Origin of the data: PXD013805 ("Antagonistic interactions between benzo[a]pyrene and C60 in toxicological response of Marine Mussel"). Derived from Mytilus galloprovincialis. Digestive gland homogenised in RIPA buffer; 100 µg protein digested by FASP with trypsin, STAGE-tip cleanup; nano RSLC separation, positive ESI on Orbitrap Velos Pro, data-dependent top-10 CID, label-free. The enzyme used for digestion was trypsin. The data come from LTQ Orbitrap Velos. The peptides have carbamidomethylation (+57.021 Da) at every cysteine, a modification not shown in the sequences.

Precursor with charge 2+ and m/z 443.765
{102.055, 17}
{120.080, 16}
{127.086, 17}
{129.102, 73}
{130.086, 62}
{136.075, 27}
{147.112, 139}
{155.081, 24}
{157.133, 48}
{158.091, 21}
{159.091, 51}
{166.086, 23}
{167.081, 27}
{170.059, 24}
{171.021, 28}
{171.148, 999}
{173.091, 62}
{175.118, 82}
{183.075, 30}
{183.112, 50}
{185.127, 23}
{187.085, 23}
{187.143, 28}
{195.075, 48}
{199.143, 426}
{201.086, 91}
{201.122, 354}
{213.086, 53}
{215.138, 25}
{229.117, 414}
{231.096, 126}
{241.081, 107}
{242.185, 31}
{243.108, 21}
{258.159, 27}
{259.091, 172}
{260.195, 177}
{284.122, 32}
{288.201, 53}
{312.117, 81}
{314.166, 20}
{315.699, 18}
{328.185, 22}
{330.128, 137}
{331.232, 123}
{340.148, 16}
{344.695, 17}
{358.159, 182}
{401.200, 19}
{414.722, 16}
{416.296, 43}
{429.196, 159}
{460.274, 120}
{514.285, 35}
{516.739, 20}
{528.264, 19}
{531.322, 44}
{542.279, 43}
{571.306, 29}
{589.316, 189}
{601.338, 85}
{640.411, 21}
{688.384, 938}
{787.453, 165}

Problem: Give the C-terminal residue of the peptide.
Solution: Lysine, written K.

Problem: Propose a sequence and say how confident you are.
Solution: VVVEEALK, probability 0.99

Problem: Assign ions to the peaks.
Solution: 171.148 -> a2; 688.384 -> y6; 199.143 -> b2; 229.117 -> int VE; 201.122 -> int VE-CO; 589.316 -> y5; 358.159 -> int VEE; 260.195 -> y2; 259.091 -> int EE; 787.453 -> y7; 429.196 -> int VEEA; 147.112 -> y1; 330.128 -> int EEA; 231.096 -> int EE-CO; 331.232 -> y3; 460.274 -> y4; 241.081 -> int EE-H2O; 201.086 -> int EA; 312.117 -> int EEA-H2O; 129.102 -> y1-H2O; 173.091 -> int EA-CO; 130.086 -> y1-NH3; 157.133 -> int AL-CO; 242.185 -> y2-H2O; 183.075 -> int EA-H2O; 571.306 -> y5-H2O; 185.127 -> int AL; 328.185 -> int VVE; 344.695 -> y6^2; 102.055 -> imm E; 340.148 -> int VEE-H2O

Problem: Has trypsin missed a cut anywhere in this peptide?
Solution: The peptide contains none.